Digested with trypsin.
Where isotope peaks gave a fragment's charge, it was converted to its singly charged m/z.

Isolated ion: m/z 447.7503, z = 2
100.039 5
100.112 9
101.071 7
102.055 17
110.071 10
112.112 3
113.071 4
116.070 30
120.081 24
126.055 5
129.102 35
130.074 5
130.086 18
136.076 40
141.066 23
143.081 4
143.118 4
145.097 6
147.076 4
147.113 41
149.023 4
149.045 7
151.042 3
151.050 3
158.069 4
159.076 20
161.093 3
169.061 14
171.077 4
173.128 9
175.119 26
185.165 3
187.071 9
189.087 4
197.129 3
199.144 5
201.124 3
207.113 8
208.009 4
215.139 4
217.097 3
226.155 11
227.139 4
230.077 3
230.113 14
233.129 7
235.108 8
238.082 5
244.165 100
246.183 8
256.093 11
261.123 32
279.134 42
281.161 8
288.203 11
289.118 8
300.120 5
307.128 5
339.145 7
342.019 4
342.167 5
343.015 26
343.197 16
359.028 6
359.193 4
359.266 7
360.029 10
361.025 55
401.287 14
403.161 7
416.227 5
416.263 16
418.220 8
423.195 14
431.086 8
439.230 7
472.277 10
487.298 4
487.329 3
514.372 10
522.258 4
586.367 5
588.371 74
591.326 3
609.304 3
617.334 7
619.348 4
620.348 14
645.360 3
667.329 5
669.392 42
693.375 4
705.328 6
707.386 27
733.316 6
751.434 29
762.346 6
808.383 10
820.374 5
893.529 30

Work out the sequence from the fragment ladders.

Since the precursor at m/z 447.7503 has charge 2+, its neutral mass is 893.486 Da.

y-ion series, C-terminus onward, starting at 19.018 (water plus a proton):
y1 147.113: +128.095 = K
y2 246.183: +99.070 = V
y3 359.266: +113.083 = L/I
y5 588.371: +229.105 = maybe Q + T; order not shown
y6 751.434: +163.063 = Y
Last y ion to MH+: 143.06 = T with the terminal +42.01

Reading, N- to C-terminus: (ac)-TY(229.105 Da)LVK (unresolved stretches are given as masses). Mass does not tell L from I, so L stands for either.

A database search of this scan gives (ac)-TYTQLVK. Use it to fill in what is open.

229.105: TQ, 229.106 by calculation
Total: 893.486 Da calculated, 893.486 Da from the precursor.

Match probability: 85%
Peak identities: immonium Q (101.071), a1 (116.070), y1-H2O (129.102), y1-NH3 (130.086), immonium Y (136.076), y1 (147.113), y4(2+) (244.165), y2 (246.183), a2 (279.134), b2-H2O (289.118), b2 (307.128), int TQL (343.197), y3 (359.266), y5 (588.371), y6 (751.434)